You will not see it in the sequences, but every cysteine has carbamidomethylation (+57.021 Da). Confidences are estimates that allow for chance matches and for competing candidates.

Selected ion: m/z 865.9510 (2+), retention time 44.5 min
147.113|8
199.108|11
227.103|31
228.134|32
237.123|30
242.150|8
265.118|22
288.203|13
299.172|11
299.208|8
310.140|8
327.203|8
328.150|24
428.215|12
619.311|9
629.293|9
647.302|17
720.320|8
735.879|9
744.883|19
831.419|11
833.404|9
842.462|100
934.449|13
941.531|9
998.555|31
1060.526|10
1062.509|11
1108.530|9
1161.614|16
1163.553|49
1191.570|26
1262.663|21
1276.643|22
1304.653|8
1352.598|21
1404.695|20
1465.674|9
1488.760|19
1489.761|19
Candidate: GVAVQITQTLDEETAR
P(correct): 0.99
Mods: none
Elemental formula: C72H123N21O28
Theoretical neutral mass: 1729.8846 Da
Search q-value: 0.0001
Organism: Synechocystis sp.
Measured neutral mass: 1729.887 Da
What each peak is:
147.113|8 (unassigned)
199.108|11 (unassigned)
227.103|31 (unassigned)
228.134|32 (b3+)
237.123|30 (unassigned)
242.150|8 (unassigned)
265.118|22 (unassigned)
288.203|13 (unassigned)
299.172|11 (unassigned)
299.208|8 (a4+)
310.140|8 (unassigned)
327.203|8 (b4+)
328.150|24 (unassigned)
428.215|12 (unassigned)
619.311|9 (unassigned)
629.293|9 (unassigned)
647.302|17 (unassigned)
720.320|8 (y6+)
735.879|9 (unassigned)
744.883|19 (unassigned)
831.419|11 (unassigned)
833.404|9 (y7+)
842.462|100 (unassigned)
934.449|13 (y8+)
941.531|9 (unassigned)
998.555|31 (unassigned)
1060.526|10 (unassigned)
1062.509|11 (y9+)
1108.530|9 (unassigned)
1161.614|16 (unassigned)
1163.553|49 (y10+)
1191.570|26 (unassigned)
1262.663|21 (unassigned)
1276.643|22 (y11+)
1304.653|8 (unassigned)
1352.598|21 (unassigned)
1404.695|20 (y12+)
1465.674|9 (unassigned)
1488.760|19 (unassigned)
1489.761|19 (unassigned)
Probably co-isolated: LANEIMDAANETGAAIK, charge 2, m/z 866.43; its peaks: 147.11 [y1+]; 299.17 [b3+]; 428.22 [b4+]; 1060.53 [y11+]; 1191.57 [y12+]; 1304.65 [y13+]

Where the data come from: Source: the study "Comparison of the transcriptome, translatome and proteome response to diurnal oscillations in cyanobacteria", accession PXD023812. Derived from Synechocystis sp. PCC 6803 substr. GT-I. Conditions of this sample: strain: PCC 6803 substrain GT-I; material: cells; medium: BG-11; setting: turbidostat photobioreactor, artificial day-night light regime, 7% CO2. Protease: trypsin. Fragmentation: HCD; instrument: Q Exactive HF.